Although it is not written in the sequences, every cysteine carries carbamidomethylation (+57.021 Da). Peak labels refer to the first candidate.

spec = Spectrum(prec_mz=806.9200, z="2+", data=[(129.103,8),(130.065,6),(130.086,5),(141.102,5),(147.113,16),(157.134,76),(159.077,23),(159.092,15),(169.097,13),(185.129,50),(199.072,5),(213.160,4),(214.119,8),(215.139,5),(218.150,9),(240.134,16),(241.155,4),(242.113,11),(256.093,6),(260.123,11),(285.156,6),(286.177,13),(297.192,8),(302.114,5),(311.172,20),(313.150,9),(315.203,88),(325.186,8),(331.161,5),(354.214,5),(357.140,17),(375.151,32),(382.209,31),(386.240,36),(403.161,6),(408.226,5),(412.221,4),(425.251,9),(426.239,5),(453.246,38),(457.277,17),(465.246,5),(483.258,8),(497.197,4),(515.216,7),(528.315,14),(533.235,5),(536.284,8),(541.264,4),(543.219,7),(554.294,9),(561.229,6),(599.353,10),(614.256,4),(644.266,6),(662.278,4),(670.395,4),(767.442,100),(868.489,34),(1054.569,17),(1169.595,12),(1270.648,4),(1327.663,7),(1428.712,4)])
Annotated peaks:
| m/z | ion |
|---|---|
| 129.103 | y1-H2O |
| 130.086 | y1-NH3 |
| 141.102 | internal PA-CO |
| 147.113 | y1 |
| 157.134 | a2 |
| 159.077 | internal TG |
| 159.092 | imm W |
| 169.097 | internal PA |
| 185.129 | b2 |
| 214.119 | internal AAA |
| 215.139 | internal IT |
| 218.150 | y2 |
| 240.134 | internal PAA |
| 242.113 | internal TGT-H2O |
| 260.123 | internal TGT |
| 285.156 | internal AAAA |
| 286.177 | b3 |
| 297.192 | y3-H2O |
| 302.114 | internal DW |
| 311.172 | internal PAAA |
| 315.203 | y3 |
| 325.186 | b4-H2O |
| 375.151 | internal TGTD |
| 382.209 | internal PAAAA |
| 386.240 | y4 |
| 403.161 | internal TDW |
| 426.239 | b5-H2O |
| 453.246 | internal PAAAAA |
| 457.277 | y5 |
| 528.315 | y6 |
| 541.264 | b6-H2O |
| 599.353 | y7 |
| 670.395 | y8 |
| 767.442 | y9 |
| 868.489 | y10 |
| 1054.569 | y11 |
| 1169.595 | y12 |
| 1270.648 | y13 |
| 1327.663 | y14 |
| 1428.712 | y15 |
Candidate: AITGTDWTPAAAAAPAK
Chance of being right: 0.99
Also possible: none close
Chemical formula: C72H113N19O23
Precursor mass error: -0.1 ppm
Bond coverage: 15 of 16
Order not fixed by the main ion series: A1-I2

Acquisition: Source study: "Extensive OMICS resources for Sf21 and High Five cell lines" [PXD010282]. The study covers Spodoptera frugiperda and Trichoplusia ni. The sample: strain: Sf21; material: cells; extract: tryptic peptides, high pH reversed-phase prefractionated; method: MaxQuant Andromeda peak list, HCD FTMS. Proteins were subjected to digestion with trypsin. The peak lists were processed by MaxQuant, which moves fragments of known charge to their 1+ m/z.